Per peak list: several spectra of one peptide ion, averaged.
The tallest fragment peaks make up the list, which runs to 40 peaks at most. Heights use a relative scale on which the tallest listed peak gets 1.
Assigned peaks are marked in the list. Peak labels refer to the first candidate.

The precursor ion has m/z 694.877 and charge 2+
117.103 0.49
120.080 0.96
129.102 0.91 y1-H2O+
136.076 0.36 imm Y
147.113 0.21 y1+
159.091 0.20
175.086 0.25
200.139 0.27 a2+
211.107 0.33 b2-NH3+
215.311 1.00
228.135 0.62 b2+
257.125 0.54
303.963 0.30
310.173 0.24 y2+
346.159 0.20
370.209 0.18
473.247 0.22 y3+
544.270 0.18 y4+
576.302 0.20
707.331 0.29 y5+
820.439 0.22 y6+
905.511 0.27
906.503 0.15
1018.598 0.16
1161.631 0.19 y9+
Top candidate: VQLDLIYAYYK (prob. 0.99)
Modified residues: none; Bonds covered: 7 of 10; Protein: Outer membrane protein assembly factor BamD (bamD, P0AC02)

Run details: Source species: Escherichia coli. Fragmentation was carried out by HCD.